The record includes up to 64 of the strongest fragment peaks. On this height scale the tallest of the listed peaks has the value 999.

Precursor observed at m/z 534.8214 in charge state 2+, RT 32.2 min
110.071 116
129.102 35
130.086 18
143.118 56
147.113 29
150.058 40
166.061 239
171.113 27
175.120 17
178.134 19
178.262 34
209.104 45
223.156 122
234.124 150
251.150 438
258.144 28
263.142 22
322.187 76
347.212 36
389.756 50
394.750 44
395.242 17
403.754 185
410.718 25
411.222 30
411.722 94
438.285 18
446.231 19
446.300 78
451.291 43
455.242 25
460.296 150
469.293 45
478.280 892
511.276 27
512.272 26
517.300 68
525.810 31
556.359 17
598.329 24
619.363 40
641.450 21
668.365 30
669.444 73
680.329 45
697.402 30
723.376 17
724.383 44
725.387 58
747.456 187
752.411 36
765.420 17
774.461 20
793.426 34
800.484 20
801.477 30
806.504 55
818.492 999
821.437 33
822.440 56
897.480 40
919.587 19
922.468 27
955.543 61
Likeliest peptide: IHAKRVTIM
Certainty: confident, 99%
Chemical formula: C47H85N15O11S; Precursor neutral mass: 1067.628 Da; Order taken from the database: R5-T7
Fragment matches:
  110.071 Imm-H
  150.058 y1
  209.104 internal HA
  223.156 a2
  251.150 b2
  263.142 y2
  322.187 b3
  394.750 b7-H2O^2
  395.242 b7-NH3^2
  403.754 b7^2
  451.291 b8-H2O^2
  460.296 b8^2
  478.280 y8^2
  525.810 prec-H2O^2
  619.363 y5
  747.456 y6
  800.484 y7-H2O
  806.504 b7
  818.492 y7
  919.587 b8
  955.543 y8

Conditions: Taxon: Homo sapiens. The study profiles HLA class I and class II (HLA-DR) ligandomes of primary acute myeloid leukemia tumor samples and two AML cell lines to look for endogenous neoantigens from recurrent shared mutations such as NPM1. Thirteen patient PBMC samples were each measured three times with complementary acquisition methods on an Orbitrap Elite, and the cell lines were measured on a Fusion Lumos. Recorded for this sample: clinical group: acute myeloid leukemia; extract: HLA-bound peptides (immunoprecipitation). The peptides were measured without protease digestion. Precursor fragmentation: HCD.